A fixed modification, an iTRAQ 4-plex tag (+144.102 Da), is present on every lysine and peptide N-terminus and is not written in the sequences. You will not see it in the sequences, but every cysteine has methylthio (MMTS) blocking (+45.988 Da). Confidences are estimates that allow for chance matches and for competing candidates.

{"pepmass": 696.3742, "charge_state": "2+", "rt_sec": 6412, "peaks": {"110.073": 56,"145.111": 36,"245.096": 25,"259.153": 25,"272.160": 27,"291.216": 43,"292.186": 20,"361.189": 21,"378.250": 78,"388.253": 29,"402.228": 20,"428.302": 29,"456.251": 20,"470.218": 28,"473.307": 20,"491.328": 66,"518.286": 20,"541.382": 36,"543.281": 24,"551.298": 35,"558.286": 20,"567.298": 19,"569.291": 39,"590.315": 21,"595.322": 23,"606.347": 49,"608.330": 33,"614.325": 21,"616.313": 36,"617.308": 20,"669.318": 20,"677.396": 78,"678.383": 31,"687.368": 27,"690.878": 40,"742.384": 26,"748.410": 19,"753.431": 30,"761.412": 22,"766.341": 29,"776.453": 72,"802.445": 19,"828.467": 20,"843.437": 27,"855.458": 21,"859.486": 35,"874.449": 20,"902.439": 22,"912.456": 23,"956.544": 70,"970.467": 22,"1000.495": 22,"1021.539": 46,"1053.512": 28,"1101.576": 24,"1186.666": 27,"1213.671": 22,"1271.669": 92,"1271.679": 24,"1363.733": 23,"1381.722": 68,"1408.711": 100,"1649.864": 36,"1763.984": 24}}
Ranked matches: none found
Neutral mass: 1390.734 Da

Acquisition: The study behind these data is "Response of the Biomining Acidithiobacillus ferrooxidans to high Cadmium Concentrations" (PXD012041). The origin of the sample is Acidithiobacillus ferrooxidans ATCC 53993. Experimental condition: strain: ATCC 53993; material: cells; itraq mix: control (114), adapted to 100 mM CdSO4 (115), 60 min shock in 75 mM CdSO4 (116). The digestion used trypsin. Acquisition was done on TripleTOF 5600.